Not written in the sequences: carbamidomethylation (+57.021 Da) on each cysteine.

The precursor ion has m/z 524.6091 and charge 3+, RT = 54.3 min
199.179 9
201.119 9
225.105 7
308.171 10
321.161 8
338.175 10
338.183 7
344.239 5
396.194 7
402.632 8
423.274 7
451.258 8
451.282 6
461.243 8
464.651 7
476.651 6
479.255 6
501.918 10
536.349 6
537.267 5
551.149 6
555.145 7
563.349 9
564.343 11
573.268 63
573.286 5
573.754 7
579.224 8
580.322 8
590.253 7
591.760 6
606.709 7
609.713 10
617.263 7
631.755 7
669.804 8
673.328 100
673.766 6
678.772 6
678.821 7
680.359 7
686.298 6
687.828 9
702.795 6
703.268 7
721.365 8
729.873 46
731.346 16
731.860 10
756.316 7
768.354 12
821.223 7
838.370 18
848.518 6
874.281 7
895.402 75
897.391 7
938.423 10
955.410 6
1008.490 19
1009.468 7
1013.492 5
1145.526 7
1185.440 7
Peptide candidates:
- LLSLHIGACESIMK (probable, 90%)
Mods: only the fixed ones
Formula: C68H118N18O20S2
Mass error: -9.9 ppm
Bonds covered: 6 of 13
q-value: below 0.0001
Protein match: Vacuolar protein sorting-associated protein 33B (VPS33B, Q9H267)
Neutral mass: 1570.805 Da
Residues whose order the peaks leave open: S3-L4, A8-K14
Marked peaks:
| m/z | ion |
|---|---|
| 838.370 | y7 |
| 895.402 | y8 |
| 1008.490 | y9 |
| 1145.526 | y10 |
| 573.268 | y10²⁺ |
| 673.328 | y12²⁺ |
| 729.873 | y13²⁺ |
| 564.343 | b5 |
| 461.243 | y4-NH3 |
| 721.365 | y13-NH3²⁺ |
| 199.179 | a2 |
| 536.349 | a5 |
| 308.171 | internal HIG |

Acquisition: Source species: Homo sapiens. Experimental condition: material: esophagogastric junction tissue. The digestion used trypsin. Spectra from autoflex.